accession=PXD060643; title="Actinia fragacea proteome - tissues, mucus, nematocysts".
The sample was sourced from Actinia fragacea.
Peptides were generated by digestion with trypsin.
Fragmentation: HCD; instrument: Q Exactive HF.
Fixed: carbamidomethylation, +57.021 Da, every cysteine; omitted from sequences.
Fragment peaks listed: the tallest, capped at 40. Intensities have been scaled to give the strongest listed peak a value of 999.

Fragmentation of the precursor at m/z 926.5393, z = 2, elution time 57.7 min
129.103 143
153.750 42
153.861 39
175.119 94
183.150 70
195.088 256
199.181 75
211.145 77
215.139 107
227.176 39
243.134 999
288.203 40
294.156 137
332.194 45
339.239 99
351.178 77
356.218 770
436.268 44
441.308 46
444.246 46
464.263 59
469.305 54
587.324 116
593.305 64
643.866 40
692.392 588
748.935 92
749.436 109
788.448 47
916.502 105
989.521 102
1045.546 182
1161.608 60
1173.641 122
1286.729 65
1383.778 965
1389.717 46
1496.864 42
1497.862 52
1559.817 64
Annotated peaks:
mz,ion
175.119,y1
288.203,y2
788.448,y6
916.502,y7
1045.546,y8
1173.641,y9
587.324,y9++
1286.729,y10
643.866,y10++
1383.778,y11
692.392,y11++
1496.864,y12
748.935,y12++
243.134,b2
356.218,b3
469.305,b4
215.139,a2
441.308,a4
183.150,int(IP-CO)
199.181,int(II-CO)
211.145,int(IP)
227.176,int(II)
339.239,int(PLK)
749.436,y12++ M+1
1497.862,y12 M+1
Best match: IEIIPLKEQNCLIIR
ID confidence: confident, 99%
Chemical formula: C83H146N22O23S; Precursor mass error: -0.6 ppm; Matched intensity: 80%; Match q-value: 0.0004; From protein: Heat shock protein HSP 90-alpha-like (LOC116301725, A0A6P8IJR4); Residues: 77-91; Measured neutral mass: 1851.064 Da